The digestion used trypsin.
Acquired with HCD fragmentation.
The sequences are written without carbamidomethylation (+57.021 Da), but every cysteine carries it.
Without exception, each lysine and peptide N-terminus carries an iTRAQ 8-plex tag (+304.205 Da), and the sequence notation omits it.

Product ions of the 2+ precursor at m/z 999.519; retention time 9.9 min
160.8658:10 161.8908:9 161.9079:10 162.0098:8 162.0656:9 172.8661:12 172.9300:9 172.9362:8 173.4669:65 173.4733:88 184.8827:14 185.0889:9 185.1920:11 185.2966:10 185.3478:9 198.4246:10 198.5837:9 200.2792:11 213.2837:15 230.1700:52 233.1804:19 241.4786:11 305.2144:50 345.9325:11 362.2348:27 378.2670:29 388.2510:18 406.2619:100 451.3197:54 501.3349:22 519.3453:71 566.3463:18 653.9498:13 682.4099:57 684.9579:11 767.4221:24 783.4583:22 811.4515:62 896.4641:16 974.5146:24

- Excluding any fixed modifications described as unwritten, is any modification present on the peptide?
  Modifications to report: none.

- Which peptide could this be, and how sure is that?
  TIYEYQESNDK, firm

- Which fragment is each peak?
  m/z 451.3197: y1 +K
m/z 566.3463: y2 +D
m/z 767.4221: y4 +SN
m/z 896.4641: y5 +E
m/z 406.2619: b1 +T
m/z 519.3453: b2 +I
m/z 682.4099: b3 +Y
m/z 811.4515: b4 +E
m/z 974.5146: b5 +Y
m/z 501.3349: b2-H2O
m/z 378.2670: a1
m/z 783.4583: a4
m/z 305.2144: tag ion